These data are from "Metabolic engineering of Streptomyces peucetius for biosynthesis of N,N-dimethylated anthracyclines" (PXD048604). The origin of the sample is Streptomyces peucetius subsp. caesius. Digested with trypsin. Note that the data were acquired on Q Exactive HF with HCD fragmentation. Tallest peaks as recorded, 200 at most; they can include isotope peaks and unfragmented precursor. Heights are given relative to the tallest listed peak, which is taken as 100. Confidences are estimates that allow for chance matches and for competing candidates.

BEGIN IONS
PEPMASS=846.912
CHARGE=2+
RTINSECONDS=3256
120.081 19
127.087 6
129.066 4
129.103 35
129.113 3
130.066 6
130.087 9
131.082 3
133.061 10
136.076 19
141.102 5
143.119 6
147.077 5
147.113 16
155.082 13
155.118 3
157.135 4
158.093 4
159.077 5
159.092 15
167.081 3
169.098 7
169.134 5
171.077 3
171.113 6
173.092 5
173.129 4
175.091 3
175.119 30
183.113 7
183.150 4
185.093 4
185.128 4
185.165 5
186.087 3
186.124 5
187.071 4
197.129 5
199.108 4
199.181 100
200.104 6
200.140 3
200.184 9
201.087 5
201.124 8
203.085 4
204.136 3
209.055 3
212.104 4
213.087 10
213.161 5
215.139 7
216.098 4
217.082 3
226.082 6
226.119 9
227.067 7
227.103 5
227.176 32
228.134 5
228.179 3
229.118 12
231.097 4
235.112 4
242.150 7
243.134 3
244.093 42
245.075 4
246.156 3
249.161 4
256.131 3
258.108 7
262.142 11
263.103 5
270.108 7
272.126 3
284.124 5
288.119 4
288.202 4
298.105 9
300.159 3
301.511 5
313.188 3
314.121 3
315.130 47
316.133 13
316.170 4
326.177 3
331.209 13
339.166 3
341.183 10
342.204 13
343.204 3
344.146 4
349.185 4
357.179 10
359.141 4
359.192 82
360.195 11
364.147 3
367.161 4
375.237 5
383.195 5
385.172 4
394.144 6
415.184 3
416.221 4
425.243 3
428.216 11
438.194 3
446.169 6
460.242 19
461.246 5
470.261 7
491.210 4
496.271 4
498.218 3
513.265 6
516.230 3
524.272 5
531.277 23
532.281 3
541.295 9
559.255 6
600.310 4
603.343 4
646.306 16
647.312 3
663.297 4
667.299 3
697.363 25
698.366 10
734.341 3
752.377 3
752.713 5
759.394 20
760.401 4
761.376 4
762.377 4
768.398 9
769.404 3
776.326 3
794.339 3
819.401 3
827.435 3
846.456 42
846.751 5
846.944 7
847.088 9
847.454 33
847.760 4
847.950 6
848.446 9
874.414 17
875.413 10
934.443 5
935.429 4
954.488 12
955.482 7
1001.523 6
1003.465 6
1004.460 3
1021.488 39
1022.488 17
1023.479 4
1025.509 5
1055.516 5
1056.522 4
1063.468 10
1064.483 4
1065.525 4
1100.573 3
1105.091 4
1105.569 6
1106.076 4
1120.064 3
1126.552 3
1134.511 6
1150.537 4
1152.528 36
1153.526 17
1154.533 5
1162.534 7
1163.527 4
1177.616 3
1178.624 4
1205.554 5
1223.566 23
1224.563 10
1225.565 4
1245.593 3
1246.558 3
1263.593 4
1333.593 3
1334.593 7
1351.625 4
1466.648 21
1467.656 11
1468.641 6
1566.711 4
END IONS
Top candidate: LIDQAMFDLDATPDK - 99%
Chemical formula: C74H117N17O26S | Bond coverage: 13 of 14 | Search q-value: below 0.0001 | Source protein: Enolase (eno, A0ABY6I711) | Protein positions: 91-105 | Species: Streptomyces peucetius | Observed mass: 1691.809 Da
Peaks accounted for: imm(F) 120.081, y(1)-H2O 129.103, y(1)-NH3 130.087, y(1) 147.113, int AT-H2O 155.082, int DA-CO 159.077, int TP-CO 171.113, int AT 173.092, int AM-CO 175.091, int PD-CO 185.093, int DA 187.071, int TP 199.108, a(2) 199.181, int QA 200.104, a(2) 13C 200.184, int ID-CO 201.124, int AM 203.085, int PD 213.087, int DQ-CO 216.098, b(2) 227.176, b(2) 13C 228.179, int ID 229.118, int DQ 244.093, y(2) 262.142, int FD 263.103, int DAT-H2O 270.108, int DAT 288.119, int DQA 315.130, int DQA 13C 316.133, y(3)-H2O 341.183, b(3) 342.204, b(3) 13C 343.204, int DLD 344.146, int IDQ 357.179, y(3) 359.192, y(3) 13C 360.195, int DATP 385.172, int MFD 394.144, int DLDA 415.184, int IDQA 428.216, int DQAM 446.169, y(4) 460.242, y(4) 13C 461.246, b(4) 470.261, y(5)-H2O 513.265, b(5)-NH3 524.272, y(5) 531.277, y(5) 13C 532.281, b(5) 541.295, y(6) 646.306, y(6) 13C 647.312, y(12)-H2O++ 667.299, y(7) 759.394, y(7) 13C 760.401, b(7) 819.401, y(8) 874.414, y(8) 13C 875.413, b(8) 934.443, y(9)-H2O 1003.465, y(9)-H2O 13C 1004.460, y(9) 1021.488, y(9) 13C 1022.488, y(10)-H2O 1134.511, y(10) 1152.528, y(10) 13C 1153.526, y(10) 13C2 1154.533, b(10) 1162.534, y(11)-H2O 1205.554, y(11) 1223.566, y(11) 13C 1224.563, y(11) 13C2 1225.565, y(12)-H2O 1333.593, y(12)-NH3 1334.593, y(12) 1351.625, y(13) 1466.648, y(13) 13C 1467.656